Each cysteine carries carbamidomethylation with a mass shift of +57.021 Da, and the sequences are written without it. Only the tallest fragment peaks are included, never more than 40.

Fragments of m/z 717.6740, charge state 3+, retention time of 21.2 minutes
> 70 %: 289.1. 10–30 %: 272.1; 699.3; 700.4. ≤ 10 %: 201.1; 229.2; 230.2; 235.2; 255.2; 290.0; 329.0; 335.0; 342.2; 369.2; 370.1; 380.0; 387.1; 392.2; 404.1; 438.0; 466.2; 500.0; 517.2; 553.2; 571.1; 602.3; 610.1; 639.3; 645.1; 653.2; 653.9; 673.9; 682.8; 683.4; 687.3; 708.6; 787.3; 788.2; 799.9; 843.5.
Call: AEQHSPHPNGYSHVAFGSTK (0.99)
PTMs: none; Formula: C94H135N29O30; Organism: Bacillus subtilis; Measured neutral mass: 2150.000 Da
Fragment assignments: 682.8 [y13^2] | 201.1 [b2] | 553.2 [b5] | 787.3 [b7] | 653.2 [b12^2] | 843.5 [y16^2] | 466.2 [b4] | 230.2 [y2-H2O] | 799.9 [y15^2] | 392.2 [y4] | 788.2 [b7 isotope]

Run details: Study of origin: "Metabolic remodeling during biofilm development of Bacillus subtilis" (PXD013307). Sample origin: Bacillus subtilis subsp. subtilis NCIB 3610 = ATCC 6051 = DSM 10. The sample: strain: NCIB 3610; material: pellicle biofilm cells; time: 32 h. The proteins underwent trypsin digestion. The method of fragmentation was HCD. Fragment masses are of low resolution, good to about 0.5 m/z.